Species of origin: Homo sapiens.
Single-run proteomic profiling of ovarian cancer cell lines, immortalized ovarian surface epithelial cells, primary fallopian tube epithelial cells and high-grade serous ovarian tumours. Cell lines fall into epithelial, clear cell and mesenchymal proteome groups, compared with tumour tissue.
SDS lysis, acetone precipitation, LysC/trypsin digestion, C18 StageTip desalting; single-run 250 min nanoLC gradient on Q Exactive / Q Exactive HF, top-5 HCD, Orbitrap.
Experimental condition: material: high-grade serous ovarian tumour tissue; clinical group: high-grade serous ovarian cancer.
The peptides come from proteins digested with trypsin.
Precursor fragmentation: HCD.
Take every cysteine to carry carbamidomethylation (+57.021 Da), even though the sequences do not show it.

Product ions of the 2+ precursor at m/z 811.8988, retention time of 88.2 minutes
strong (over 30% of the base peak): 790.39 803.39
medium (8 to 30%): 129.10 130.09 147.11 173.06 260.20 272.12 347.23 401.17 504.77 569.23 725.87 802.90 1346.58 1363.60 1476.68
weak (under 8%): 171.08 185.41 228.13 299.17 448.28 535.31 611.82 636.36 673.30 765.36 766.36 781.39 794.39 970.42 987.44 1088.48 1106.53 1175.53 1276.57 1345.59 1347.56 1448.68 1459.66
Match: [+43.0058]-EVEVDRSETSTSLK
Probability: 0.99
Modifications: carbamylation on the N-terminus; Molecular formula: C65H111N19O29; Precursor error: +2.2 ppm; Intensity explained: 78%; Bond coverage: 10 of 13; Protein's organism: Homo sapiens; Precursor neutral mass: 1621.783 Da
What each peak is:
129.10,y1-H2O
130.09,y1-NH3
147.11,y1
173.06,b1
260.20,y2
272.12,b2
347.23,y3
401.17,b3
448.28,y4
504.77,y9²⁺
535.31,y5
611.82,y11²⁺
636.36,y6
673.30,b12-H2O²⁺
725.87,y13²⁺
803.39,precursor-NH3²⁺
970.42,b8-NH3
987.44,b8
1088.48,b9
1106.53,y10-NH3
1175.53,b10
1276.57,b11
1345.59,b12-H2O
1346.58,b12-NH3
1363.60,b12
1448.68,a13
1459.66,b13-NH3
1476.68,b13